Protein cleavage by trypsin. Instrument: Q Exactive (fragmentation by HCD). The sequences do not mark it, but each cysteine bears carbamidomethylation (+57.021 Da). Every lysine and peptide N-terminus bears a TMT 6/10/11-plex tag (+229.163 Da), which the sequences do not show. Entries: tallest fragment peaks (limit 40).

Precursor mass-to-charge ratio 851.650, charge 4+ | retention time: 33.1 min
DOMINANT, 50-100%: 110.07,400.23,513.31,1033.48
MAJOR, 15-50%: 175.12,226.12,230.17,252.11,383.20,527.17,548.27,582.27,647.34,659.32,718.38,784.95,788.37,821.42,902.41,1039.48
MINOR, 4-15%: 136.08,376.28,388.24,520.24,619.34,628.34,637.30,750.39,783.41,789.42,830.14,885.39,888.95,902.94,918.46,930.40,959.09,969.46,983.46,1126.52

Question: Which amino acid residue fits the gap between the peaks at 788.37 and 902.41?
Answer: The match is asparagine (N): gap 114.04, residue mass 114.04.

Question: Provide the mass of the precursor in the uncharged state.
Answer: The value is 3402.571 Da, the product of (m/z − 1.00728) and 4.

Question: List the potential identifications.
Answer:
1) GTCVAAEDQRPINYCETGLHNCDIPQR [near certain]

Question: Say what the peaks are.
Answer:
y1+	175.12
y3+	400.23
y4+	513.31
y5+	628.34
y6+	788.37
y7+	902.41
y8+	1039.48
y8++	520.24
b2+	388.24
b3+	548.27
b4+	647.34
b5+	718.38
b6+	789.42
b7+	918.46
b8+	1033.48
b10++	659.32
b13++	821.42
b14++	902.94
b18++	1126.52
y3-NH3+	383.20
y7-NH3+	885.39
a4+	619.34
int. PQ	226.12
int. HN	252.11
int. HNCD	527.17
imm(H)	110.07
imm(Y)	136.08
cleaved tag	230.17

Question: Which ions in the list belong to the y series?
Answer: y1, y3, y4, y5, y6, y7 and y8.

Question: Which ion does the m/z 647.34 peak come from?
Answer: The peak at m/z 647.34 is assigned to b4+, which represents the first 4 residues (GTCV), charge 1+.

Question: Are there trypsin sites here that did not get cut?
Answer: Missed cleavages: none.